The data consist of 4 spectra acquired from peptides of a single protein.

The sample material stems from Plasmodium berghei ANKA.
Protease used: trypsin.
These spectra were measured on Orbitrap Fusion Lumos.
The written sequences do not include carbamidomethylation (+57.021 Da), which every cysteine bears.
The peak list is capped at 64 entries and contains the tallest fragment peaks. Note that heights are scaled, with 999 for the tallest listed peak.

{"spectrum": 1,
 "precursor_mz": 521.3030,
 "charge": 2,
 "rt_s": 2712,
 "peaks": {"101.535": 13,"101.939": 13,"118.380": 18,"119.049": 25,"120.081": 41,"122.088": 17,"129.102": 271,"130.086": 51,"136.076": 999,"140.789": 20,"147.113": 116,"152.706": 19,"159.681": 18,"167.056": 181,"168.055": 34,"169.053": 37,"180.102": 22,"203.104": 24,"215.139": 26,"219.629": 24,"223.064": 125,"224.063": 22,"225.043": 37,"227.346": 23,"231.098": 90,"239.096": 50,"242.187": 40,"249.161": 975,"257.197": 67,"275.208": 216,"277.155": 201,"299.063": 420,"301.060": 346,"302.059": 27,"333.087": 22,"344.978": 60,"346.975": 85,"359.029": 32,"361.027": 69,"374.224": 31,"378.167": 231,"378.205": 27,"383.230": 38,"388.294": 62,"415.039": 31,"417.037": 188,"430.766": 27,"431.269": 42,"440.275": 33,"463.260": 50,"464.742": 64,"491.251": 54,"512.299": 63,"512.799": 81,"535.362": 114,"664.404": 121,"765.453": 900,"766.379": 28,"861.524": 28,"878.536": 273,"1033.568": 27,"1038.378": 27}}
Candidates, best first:
* YLTEFIKK: very strong
Assigned peaks:
immonium Y	136.076
a2	249.161
y6	765.453
y7	878.536
y1-18	129.102
int TEF	378.167
y2	275.208
b2	277.155
y5	664.404
y1	147.113
y4	535.362
int TE	231.098
p-18(2+) M+1	512.799
y2-18	257.197
p-18(2+)	512.299
y3	388.294
int LTEF	491.251
y1-17	130.086
immonium F	120.081
int IK	242.187
y6(2+)	383.230
y6-18(2+)	374.224
b3	378.205
y7-18(2+)	430.766
int LT	215.139
int TE-28	203.104

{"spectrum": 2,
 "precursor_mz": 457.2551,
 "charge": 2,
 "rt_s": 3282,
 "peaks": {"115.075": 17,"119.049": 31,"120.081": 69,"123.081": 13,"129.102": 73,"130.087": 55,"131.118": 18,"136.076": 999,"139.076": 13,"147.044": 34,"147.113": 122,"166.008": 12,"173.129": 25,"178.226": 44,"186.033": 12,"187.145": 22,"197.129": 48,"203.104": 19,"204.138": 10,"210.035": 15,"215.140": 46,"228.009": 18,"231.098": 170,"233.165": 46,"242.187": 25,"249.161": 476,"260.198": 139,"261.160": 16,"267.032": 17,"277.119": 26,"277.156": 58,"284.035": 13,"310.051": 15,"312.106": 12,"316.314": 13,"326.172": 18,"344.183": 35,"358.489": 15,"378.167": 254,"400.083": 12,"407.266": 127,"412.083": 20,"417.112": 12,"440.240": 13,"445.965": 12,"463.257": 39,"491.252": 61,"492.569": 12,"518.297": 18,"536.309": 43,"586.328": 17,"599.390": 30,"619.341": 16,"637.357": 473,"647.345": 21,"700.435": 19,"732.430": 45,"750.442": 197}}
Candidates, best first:
* YLTEFIK: very strong
Assigned peaks:
immonium Y	136.076
a2	249.161
y5	637.357
int TEF	378.167
y6	750.442
int TE	231.098
y2	260.198
y3	407.266
y1	147.113
y1-18	129.102
immonium F	120.081
int LTEF	491.252
b2	277.156
y1-17	130.087
int LT-18	197.129
int LT	215.140
int FI-28	233.165
y6-18	732.430
y4	536.309
int LTE	344.183
int EF	277.119
y2-18	242.187
int LT-28	187.145
int TE-28	203.104
int LTE-18	326.172
y4-18	518.297
int FI	261.160
y5-18	619.341

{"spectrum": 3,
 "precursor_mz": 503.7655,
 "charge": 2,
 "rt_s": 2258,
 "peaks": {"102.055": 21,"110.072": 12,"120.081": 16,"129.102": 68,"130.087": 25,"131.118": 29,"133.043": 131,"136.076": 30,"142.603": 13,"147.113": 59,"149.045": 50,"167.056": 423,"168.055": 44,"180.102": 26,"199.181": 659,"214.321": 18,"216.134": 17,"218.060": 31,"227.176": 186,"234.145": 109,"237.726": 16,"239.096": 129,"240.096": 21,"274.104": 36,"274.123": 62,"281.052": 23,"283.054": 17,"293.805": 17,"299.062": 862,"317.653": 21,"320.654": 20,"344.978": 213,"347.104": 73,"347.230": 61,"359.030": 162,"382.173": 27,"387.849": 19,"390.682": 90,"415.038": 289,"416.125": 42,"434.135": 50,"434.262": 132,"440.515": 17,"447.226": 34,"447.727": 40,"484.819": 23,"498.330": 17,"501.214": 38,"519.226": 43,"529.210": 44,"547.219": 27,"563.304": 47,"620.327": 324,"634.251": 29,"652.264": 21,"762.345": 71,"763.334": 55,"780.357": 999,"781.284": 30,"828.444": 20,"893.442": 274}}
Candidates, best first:
* ILCGESLSK: very strong
Assigned peaks:
y7	780.357
a2	199.181
y6	620.327
y8	893.442
b2	227.176
y4	434.262
immonium C(cam)	133.043
y2	234.145
y7(2+)	390.682
int CGE	347.104
y7-18	762.345
y1-18	129.102
int LC	274.123
y3	347.230
y1	147.113
y7-17	763.334
int CGES	434.135
y5	563.304
int GES	274.104
y8(2+)	447.226
int CG	218.060
y7-17(2+)	382.173
y1-17	130.087
immonium E	102.055
y2-18	216.134

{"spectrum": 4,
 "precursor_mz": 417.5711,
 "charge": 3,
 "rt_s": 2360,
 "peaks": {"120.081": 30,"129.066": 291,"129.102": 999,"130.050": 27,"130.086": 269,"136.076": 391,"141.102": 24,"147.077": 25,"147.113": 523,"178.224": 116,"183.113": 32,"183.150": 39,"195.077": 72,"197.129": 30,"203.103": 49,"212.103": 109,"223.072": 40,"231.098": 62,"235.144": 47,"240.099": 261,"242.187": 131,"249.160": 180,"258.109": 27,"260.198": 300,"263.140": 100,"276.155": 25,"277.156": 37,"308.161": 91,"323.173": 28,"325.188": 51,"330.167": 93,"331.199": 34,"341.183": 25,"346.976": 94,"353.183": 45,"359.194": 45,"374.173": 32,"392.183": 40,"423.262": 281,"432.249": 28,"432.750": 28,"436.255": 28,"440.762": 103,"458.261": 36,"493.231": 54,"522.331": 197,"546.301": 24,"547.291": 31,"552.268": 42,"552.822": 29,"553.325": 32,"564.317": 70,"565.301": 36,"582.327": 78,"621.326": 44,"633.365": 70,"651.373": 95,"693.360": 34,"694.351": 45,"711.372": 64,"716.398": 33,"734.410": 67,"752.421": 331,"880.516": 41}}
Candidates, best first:
* EQIKTEVYIK: very strong
Assigned peaks:
y1-18	129.102
y1	147.113
immonium Y	136.076
y6	752.421
y2	260.198
y3	423.262
y1-17	130.086
b2-18	240.099
y4	522.331
int YI-28	249.160
y2-18	242.187
y7(2+)	440.762
int VY	263.140
y5	651.373
int TEV	330.167
b5-18	582.327
y5-18	633.365
y6-18	734.410
b6-18	711.372
int TE	231.098
int TEVY	493.231
int TE-28	203.103
int VY-28	235.144
b3-18	353.183
int KTE	359.194
y7	880.516
int EVY	392.183
int YI	277.156
int KTEV	458.261
int EVY-18	374.173
y9-17(2+) M+1	553.325
y9-17(2+)	552.822
y7-17(2+)	432.249
y7-17(2+) M+1	432.750
b2	258.109
int KTE-18	341.183

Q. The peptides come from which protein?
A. nucleoside-diphosphate kinase (PBANKA_0104400, A0A509AAB1).